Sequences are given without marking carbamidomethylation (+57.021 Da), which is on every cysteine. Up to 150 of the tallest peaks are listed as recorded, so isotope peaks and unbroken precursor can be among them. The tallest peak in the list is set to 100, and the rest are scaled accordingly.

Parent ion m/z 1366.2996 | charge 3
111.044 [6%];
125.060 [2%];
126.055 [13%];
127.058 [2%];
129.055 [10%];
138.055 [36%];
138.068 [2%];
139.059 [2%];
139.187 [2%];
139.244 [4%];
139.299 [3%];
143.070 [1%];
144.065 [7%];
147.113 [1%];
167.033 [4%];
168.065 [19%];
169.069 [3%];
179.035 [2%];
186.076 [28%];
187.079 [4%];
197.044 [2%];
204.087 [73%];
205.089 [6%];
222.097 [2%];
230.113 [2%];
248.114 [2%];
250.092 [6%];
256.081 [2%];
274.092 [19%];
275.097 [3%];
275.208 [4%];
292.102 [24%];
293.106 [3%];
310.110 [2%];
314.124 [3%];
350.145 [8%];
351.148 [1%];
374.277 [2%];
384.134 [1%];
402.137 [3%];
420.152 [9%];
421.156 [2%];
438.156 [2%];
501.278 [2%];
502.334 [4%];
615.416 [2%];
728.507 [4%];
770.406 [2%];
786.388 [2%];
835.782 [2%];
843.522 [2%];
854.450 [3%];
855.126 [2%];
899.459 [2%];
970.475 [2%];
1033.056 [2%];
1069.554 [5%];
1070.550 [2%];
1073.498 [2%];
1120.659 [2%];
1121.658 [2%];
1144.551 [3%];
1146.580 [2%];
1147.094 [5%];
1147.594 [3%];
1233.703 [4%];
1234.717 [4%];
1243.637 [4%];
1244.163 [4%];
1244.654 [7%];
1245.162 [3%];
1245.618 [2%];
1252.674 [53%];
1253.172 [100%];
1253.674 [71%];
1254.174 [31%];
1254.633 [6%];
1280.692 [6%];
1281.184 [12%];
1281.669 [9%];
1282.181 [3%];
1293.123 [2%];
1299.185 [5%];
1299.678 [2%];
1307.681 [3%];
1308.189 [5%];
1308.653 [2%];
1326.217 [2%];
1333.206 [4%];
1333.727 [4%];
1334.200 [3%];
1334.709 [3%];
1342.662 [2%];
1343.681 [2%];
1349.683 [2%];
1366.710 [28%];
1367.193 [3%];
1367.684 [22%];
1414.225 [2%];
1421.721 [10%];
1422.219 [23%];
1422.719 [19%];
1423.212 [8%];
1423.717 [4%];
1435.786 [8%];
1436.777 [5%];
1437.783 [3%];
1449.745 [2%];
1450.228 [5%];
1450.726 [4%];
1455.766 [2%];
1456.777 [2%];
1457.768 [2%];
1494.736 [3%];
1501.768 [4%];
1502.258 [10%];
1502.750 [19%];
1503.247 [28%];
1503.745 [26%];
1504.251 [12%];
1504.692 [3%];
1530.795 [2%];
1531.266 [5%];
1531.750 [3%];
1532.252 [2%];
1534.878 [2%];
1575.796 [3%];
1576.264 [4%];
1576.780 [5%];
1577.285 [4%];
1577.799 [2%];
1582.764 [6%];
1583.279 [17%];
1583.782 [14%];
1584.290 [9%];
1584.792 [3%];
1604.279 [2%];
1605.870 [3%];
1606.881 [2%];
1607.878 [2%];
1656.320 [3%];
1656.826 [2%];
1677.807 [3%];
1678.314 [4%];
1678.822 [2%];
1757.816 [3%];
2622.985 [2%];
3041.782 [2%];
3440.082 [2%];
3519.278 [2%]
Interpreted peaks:
m/z 275.208: y2
m/z 374.277: y3
m/z 502.334: y4
m/z 615.416: y5
m/z 728.507: y6
m/z 843.522: y7
m/z 1233.703: y10
m/z 1435.786: y12
m/z 1534.878: y13
m/z 1605.870: y14
m/z 1146.580: y20²⁺
m/z 770.406: b7
m/z 899.459: b8
m/z 970.475: b9
m/z 1069.554: b10
m/z 138.055: HexNAc fragment oxonium
m/z 144.065: HexNAc fragment oxonium
m/z 168.065: HexNAc-2H2O oxonium
m/z 186.076: HexNAc-H2O oxonium
m/z 204.087: HexNAc oxonium
m/z 1252.674: Y0²⁺
m/z 1455.766: Y2²⁺
m/z 139.059: HexNAc fragment oxonium+i
m/z 169.069: HexNAc-2H2O oxonium+i
m/z 187.079: HexNAc-H2O oxonium+i
m/z 205.089: HexNAc oxonium+i
m/z 1070.550: b10+i
m/z 1234.717: y10+i
m/z 1253.172: Y0²⁺+i
m/z 1253.674: Y0²⁺+2i
m/z 1254.174: Y0²⁺+3i
m/z 1436.777: y12+i
m/z 1437.783: y12+2i
m/z 1606.881: y14+i
m/z 1607.878: y14+2i
Peptide call: LVNDSLQEAVSDLNYDIIQVKK carrying about 1591 Da of N-glycan of unsettled composition, taking the precursor as the M+2 isotope peak, probability 0.90
Measured neutral mass: 4095.877 Da

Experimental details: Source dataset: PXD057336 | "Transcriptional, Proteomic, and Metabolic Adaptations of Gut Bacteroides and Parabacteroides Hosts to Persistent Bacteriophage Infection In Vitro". The proteins underwent trypsin digestion. Instrument and fragmentation method: Orbitrap Exploris 480, HCD.